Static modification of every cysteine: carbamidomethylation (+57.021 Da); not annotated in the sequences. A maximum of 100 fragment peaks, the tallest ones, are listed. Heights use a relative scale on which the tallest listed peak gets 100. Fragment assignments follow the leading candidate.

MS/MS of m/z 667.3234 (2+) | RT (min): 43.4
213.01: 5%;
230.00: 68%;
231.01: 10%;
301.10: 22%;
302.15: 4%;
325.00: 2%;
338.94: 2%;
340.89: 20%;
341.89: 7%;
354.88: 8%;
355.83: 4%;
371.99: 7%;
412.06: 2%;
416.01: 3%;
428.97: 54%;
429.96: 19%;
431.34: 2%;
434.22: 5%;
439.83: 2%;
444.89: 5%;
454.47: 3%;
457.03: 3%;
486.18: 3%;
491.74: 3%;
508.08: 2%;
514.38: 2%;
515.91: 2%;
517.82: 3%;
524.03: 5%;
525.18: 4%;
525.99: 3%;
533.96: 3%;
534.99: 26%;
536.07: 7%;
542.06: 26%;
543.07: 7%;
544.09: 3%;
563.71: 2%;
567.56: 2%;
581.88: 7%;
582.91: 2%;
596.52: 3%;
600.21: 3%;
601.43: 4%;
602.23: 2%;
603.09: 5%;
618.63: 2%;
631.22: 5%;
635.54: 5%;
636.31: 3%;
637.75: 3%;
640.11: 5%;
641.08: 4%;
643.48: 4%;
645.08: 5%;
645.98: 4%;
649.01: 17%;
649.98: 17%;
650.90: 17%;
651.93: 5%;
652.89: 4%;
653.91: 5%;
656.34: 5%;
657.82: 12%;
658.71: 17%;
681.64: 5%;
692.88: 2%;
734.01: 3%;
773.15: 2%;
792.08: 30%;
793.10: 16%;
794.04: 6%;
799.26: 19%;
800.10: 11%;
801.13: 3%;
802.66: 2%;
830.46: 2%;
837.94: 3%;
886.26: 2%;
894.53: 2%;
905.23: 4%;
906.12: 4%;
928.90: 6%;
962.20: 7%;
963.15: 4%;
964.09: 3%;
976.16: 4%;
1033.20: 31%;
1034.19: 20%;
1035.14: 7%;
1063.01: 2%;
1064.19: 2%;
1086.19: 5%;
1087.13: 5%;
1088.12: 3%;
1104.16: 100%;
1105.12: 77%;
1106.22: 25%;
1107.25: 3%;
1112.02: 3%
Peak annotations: 230.00 y2, 301.10 y3, 340.89 b4-NH3, 371.99 y4, 412.06 b5-NH3, 428.97 b5, 429.96 b5 isotope, 524.03 b6-H2O, 534.99 y5, 536.07 y5 isotope, 542.06 b6, 543.07 b6 isotope, 792.08 y7, 793.10 y7 isotope, 799.26 b8, 800.10 b8 isotope, 905.23 y8, 962.20 b9, 963.15 b9 isotope, 1033.20 b10, 1034.19 b10 isotope, 1104.16 b11, 1105.12 b11 isotope
Proposed peptide: AQASALEQYAAPN
Assignment confidence: 0.99
Modifications: none
Elemental formula: C57H88N16O21
Error: +0.9 ppm
Cleavages seen: 6 of 12
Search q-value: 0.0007
Precursor neutral mass: 1332.632 Da

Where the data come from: The protein sample was treated with trypsin for digestion. Frag. method: CID. Fragment masses are of low resolution, good to about 0.5 m/z.